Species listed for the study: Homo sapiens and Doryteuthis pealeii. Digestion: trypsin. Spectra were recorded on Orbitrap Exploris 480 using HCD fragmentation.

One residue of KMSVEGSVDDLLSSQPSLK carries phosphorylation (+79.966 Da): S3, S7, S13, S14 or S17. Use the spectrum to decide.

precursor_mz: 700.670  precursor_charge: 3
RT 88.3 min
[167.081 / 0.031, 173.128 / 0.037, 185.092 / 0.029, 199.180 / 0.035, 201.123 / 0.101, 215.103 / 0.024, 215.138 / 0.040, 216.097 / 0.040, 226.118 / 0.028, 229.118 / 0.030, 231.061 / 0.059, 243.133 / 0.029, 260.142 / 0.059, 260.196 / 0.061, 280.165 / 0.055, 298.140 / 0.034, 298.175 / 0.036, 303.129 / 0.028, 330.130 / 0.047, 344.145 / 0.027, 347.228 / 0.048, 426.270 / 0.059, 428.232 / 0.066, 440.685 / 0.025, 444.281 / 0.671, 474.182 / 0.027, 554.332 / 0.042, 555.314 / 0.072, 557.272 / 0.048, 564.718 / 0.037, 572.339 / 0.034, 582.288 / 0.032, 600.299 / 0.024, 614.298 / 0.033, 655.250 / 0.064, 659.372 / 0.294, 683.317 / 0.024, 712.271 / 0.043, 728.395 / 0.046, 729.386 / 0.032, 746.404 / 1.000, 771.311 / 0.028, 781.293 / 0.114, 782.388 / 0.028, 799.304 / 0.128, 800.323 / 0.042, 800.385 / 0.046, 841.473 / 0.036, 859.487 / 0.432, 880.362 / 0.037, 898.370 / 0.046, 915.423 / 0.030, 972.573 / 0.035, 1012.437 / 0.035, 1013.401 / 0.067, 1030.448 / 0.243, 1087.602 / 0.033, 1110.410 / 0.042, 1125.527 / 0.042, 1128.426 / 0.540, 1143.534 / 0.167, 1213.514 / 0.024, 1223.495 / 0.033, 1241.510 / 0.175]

The evidence from b5 at 655.250 and b6 at 712.271 fits S3 and not S7. There is a fit between y7 at 746.404, y8 at 859.487 and b10 at 1128.426 and S3, and none between y7 at 746.404, y8 at 859.487 and b10 at 1128.426 and S13. Placement on S3 fits y7 at 746.404, y8 at 859.487 and b10 at 1128.426; placement on S14 does not. The site turns out to be S3: KMS[+79.9663]VEGSVDDLLSSQPSLK.

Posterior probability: 0.99
Matched peaks:
int. PS-18: 167.08
int. LS-28: 173.13
int. PS: 185.09
int. LS: 201.12
int. VD: 215.10
int. SQ: 216.10
int. QP: 226.12
int. VE: 229.12
int. DD: 231.06
b2: 260.14
y2: 260.20
int. PSL-18: 280.17
int. PSL: 298.18
int. SSQ: 303.13
int. VDD: 330.13
int. DDL: 344.15
y3: 347.23
y4-18: 426.27
b4-98: 428.23
b8-18^2+: 440.69
y4: 444.28
y5-18: 554.33
y5-17: 555.31
b5-98: 557.27
b10^2+: 564.72
y5: 572.34
b6-98: 614.30
b5: 655.25
y6: 659.37
b6: 712.27
y7-18: 728.40
y7: 746.40
a7: 771.31
b7-18: 781.29
b7: 799.30
y8-18: 841.47
y8: 859.49
b8-18: 880.36
b8: 898.37
b9-98: 915.42
y9: 972.57
b9: 1013.40
b10-98: 1030.45
y10: 1087.60
b10-18: 1110.41
b10: 1128.43
b11-98: 1143.53
a11: 1213.51
b11-18: 1223.50
b11: 1241.51